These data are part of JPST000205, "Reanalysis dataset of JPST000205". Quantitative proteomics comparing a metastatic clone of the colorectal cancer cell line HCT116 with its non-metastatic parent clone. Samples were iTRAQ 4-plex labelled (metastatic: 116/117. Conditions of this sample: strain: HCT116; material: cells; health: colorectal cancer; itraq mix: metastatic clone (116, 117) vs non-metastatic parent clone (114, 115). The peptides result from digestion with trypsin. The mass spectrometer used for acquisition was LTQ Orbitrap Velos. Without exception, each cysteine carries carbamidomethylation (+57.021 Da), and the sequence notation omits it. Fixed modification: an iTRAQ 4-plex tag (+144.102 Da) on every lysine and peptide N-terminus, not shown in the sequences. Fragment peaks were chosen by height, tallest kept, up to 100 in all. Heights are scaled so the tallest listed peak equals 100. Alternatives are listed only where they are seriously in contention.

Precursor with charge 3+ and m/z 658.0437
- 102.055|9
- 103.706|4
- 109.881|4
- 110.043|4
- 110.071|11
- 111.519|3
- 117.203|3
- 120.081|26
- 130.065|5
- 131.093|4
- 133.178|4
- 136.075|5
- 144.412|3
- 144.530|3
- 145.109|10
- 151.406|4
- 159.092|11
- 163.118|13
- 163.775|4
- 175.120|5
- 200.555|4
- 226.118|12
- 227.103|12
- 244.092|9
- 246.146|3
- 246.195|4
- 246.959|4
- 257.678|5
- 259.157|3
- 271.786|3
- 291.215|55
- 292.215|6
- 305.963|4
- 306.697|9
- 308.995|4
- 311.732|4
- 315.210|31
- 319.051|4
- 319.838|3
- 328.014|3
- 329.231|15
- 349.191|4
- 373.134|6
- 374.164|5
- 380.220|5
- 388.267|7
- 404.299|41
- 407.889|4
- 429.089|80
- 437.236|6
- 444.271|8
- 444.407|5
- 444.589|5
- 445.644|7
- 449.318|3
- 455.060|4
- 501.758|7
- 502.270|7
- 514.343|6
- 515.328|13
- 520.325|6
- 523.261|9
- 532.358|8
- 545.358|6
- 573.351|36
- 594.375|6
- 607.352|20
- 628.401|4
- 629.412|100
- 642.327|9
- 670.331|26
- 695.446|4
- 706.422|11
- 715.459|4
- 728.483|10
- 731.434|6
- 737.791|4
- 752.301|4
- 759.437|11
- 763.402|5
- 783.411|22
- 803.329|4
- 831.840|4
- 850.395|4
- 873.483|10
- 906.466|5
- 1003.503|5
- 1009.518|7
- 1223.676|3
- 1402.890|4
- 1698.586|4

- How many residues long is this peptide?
  14 amino acid residues.

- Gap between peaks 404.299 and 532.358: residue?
  The spacing comes out at 128.059. That corresponds to glutamine (Q), residue mass 128.059.

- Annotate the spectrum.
  y1 291.215, y2 404.299, y3 532.358, y4 629.412, y4(2+) 315.210, y5 728.483, y9(2+) 607.352, b2 329.231, b4 573.351, b5 759.437, b6 873.483, y3-17 515.328, y4-17(2+) 306.697, a4 545.358, a5 731.434, PQ internal 226.118, NE internal 244.092, NEE internal 373.134, imm. E 102.055, imm. F 120.081, imm. W 159.092, intact tag 145.109

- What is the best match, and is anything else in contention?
  ALPFWNEEIVPQIK - 0.99

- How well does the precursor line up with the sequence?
  Error in ppm: +1.0 (calculated m/z 658.0430).

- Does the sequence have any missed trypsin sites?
  Missed cleavages: none.